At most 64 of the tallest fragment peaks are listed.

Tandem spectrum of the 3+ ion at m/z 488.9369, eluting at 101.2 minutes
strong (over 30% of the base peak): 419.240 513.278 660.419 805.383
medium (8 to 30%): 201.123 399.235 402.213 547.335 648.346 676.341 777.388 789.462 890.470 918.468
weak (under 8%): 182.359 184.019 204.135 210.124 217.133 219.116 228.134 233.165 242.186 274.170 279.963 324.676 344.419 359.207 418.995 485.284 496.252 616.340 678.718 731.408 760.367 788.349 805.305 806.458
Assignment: RLENYELKPFR
Conf.: near certain
Modifications: none
Elemental formula: C67H105N19O18
Calculated mass: 1463.7885 Da
Explained intensity: 83%
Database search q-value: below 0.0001
Taxon: Chlorobaculum tepidum
Observed mass: 1463.789 Da
Identified fragments: 419.240 = y3; 805.383 = b6; 513.278 = b4; 660.419 = y5; 777.388 = a6; 547.335 = y4; 676.341 = b5; 648.346 = a5; 399.235 = b3; 918.468 = b7; 890.470 = a7; 789.462 = y6; 402.213 = y3-NH3; 210.124 = y3++; 274.170 = y4++; 485.284 = a4; 496.252 = b4-NH3; 242.186 = int. LK

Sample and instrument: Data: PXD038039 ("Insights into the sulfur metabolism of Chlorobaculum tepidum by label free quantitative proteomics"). The sample was taken from Chlorobaculum tepidum TLS. The sample: material: whole cell lysate; time: 20 hours post incubation. Peptides were produced with trypsin as the protease. Fragmentation = HCD.